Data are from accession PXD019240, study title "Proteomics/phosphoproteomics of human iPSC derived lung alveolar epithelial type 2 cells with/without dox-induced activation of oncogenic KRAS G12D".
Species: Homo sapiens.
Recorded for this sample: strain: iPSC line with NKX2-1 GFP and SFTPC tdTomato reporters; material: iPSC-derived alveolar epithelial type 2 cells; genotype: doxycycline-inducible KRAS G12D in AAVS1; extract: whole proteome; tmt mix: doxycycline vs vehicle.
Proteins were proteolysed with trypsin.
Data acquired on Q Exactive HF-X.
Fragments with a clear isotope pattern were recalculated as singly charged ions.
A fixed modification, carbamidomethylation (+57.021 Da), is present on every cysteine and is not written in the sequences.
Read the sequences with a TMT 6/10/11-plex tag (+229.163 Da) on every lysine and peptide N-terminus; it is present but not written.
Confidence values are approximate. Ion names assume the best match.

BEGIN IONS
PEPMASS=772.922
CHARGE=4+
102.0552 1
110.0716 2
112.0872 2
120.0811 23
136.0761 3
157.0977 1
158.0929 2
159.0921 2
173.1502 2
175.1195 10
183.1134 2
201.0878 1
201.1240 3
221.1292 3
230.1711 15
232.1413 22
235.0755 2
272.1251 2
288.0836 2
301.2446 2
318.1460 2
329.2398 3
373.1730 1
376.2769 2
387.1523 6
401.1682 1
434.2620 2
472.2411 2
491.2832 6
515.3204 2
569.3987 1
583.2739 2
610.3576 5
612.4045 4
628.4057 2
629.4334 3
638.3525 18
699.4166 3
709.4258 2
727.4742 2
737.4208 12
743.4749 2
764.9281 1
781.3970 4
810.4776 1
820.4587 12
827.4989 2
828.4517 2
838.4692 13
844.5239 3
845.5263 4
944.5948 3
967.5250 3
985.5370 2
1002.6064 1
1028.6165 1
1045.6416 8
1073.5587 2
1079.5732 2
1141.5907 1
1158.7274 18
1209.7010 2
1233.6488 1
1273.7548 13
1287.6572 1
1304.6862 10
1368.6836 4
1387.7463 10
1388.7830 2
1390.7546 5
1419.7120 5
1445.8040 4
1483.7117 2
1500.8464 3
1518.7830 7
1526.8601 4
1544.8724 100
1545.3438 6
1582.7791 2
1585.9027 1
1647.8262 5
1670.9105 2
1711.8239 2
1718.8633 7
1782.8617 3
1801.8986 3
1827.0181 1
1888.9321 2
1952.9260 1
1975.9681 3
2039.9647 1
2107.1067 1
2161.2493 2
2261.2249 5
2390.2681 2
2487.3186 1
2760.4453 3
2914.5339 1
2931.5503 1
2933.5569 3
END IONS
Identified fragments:
175.12: y1 +R
699.42: y6
1670.91: y12
1827.02: y13 +R
2760.45: y20
329.24: b1 +V
515.32: b2 +W
628.41: b3 +L
727.47: b4 +V
2261.22: b14
2390.27: b15 +E
2487.32: b16 +P
158.09: y1-NH3
301.24: a1
102.06: immonium E
112.09: immonium R-NH3
136.08: immonium Y
159.09: immonium W
230.17: cleaved tag
Assignment: VWLVYEQDRPLKCDEPILSNR
Match confidence: 90%
Mods: only the fixed ones; Monoisotopic mass: 3087.6581 Da; Matched intensity: 12%; Bonds covered: 10 of 20; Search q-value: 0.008; From protein: Phosphatidylethanolamine-binding protein 1 (PEBP1, P30086); Protein positions: 121-141; Protein's organism: Homo sapiens; Order taken from the database: Y5-D8, P10-D14, I17-N20